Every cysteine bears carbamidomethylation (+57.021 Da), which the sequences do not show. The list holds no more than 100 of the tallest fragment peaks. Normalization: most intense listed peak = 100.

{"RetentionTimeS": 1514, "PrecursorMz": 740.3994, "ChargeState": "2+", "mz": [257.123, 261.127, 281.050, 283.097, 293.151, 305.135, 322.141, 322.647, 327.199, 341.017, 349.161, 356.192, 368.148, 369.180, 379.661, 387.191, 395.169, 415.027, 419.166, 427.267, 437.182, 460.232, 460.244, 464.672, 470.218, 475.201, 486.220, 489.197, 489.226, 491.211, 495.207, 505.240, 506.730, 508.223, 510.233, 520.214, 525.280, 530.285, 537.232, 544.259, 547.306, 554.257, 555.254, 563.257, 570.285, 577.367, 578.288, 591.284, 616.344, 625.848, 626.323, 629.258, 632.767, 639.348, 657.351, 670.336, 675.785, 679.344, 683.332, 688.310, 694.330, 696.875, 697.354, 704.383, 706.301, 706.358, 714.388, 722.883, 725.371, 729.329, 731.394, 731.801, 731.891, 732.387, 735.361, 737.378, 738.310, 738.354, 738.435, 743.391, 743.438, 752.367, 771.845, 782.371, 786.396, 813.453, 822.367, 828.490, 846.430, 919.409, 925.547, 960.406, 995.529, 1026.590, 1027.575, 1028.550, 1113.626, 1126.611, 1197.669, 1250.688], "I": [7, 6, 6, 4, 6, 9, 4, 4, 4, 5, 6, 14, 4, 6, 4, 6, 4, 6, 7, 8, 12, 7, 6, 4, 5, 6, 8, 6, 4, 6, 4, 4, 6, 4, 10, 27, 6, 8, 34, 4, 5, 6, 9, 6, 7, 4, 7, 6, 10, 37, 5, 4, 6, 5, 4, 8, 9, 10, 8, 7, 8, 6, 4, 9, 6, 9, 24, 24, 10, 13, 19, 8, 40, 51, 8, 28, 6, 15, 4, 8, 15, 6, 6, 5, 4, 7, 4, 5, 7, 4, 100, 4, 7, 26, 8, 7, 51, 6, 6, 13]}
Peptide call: QTHSTPVLLAAGER 90%
Molecular formula: C63H106N20O21; Precursor mass error: +0.1 ppm; Specificity: one end was not made by the enzyme; Order not shown by the fragments: Q1-T2, V7-L8, L9-R14
Peak assignments: 349.161 (b3-H2O), 437.182 (b4-NH3), 555.254 (b5), 616.344 (y6), 625.848 (y12++), 731.394 (prec-H2O++), 731.891 (prec-NH3++), 732.387 (prec-NH3++ iso1), 828.490 (y8), 925.547 (y9), 1026.590 (y10), 1113.626 (y11), 1250.688 (y12)

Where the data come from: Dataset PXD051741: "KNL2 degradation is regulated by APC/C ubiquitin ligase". The sample was sourced from Arabidopsis thaliana. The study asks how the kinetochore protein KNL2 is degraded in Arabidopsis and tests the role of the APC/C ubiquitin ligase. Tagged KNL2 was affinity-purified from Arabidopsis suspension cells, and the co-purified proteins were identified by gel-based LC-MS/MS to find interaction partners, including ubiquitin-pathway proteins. Sample conditions: extract: IgG bead affinity purification, in-gel tryptic digest. Digestion enzyme: trypsin. Data were collected on maXis.